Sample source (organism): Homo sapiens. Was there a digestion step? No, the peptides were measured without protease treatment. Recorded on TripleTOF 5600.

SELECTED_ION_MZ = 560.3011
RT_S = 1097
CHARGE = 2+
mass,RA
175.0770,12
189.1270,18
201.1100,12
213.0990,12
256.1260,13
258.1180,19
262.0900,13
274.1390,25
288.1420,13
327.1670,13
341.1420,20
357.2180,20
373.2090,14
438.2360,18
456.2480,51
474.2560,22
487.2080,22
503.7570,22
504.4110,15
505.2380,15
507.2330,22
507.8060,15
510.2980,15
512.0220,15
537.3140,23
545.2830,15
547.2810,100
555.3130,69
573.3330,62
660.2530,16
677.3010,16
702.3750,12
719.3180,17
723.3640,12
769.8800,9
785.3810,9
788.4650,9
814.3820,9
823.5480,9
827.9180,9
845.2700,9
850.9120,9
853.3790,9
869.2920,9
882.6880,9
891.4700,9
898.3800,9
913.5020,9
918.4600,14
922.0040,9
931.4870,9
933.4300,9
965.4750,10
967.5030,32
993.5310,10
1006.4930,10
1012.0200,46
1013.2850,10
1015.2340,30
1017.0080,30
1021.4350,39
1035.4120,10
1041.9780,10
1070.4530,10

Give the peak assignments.
| m/z | ion |
|---|---|
| 189.13 | y(2) +LG |
| 547.28 | y(6) |
| 175.08 | b(2) +SS |
| 274.14 | b(3) +V |
| 373.21 | b(4) +V |
| 474.26 | b(5) +T |
| 573.33 | b(6) +V |
| 931.49 | b(10) |
| 256.13 | b(3)-H2O |
| 456.25 | b(5)-H2O |
| 555.31 | b(6)-H2O |
| 913.50 | b(10)-H2O |

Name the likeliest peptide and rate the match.
1. SSVVTVPSSSLG | 0.99

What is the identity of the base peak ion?
The ion at m/z 547.2810 is y(6), corresponding to the last 6 residues (PSSSLG), charge 1+.

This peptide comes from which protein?
Immunoglobulin gamma-1 heavy chain (P0DOX5), residues 185 to 196; the same sequence is also encoded elsewhere (other genes: 3).